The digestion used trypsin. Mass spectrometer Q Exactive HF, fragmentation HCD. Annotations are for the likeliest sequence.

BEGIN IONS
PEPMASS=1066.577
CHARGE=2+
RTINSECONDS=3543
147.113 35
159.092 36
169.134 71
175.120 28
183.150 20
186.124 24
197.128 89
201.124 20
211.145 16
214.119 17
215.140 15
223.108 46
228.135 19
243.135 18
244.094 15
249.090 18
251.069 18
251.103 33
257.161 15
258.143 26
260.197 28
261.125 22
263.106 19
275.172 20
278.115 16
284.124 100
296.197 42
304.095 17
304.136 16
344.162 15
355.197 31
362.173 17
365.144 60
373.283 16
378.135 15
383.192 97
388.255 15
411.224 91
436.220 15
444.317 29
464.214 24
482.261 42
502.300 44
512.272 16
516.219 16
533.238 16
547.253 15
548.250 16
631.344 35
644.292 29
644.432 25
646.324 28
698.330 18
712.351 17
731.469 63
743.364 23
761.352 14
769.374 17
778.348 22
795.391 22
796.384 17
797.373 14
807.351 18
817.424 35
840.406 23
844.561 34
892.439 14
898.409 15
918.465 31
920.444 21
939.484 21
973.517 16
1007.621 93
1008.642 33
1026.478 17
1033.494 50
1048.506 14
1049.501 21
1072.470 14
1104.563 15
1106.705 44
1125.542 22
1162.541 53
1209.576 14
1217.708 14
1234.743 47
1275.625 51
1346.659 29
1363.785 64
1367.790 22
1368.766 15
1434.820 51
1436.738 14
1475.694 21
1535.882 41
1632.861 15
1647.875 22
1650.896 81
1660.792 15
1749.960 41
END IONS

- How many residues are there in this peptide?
  20 residues long.

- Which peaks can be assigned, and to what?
  147.11 [y(1)]; 260.20 [y(2)]; 284.12 [b(3)]; 296.20 [internal PVV]; 355.20 [a(4)]; 373.28 [y(3)]; 383.19 [b(4)]; 411.22 [internal PVVD]; 444.32 [y(4)]; 482.26 [b(5)]; 512.27 [internal PVVDT]; 644.43 [y(6)]; 698.33 [b(7)]; 731.47 [y(7)]; 769.37 [b(8)]; 844.56 [y(8)]; 898.41 [b(9)]; 1007.62 [y(9)]; 1026.48 [b(10)]; 1125.54 [b(11)]; 1217.71 [y(11)-NH3]; 1234.74 [y(11)]; 1363.79 [y(12)]; 1434.82 [y(13)]; 1535.88 [y(14)]; 1632.86 [y(15)-H2O]; 1650.90 [y(15)]; 1749.96 [y(16)]

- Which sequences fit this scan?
  DAPVVDTAEQVYISSLALLK (almost certain)

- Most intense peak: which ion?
  It is b(3) at m/z 284.124: the first 3 residues (DAP), charge 1+.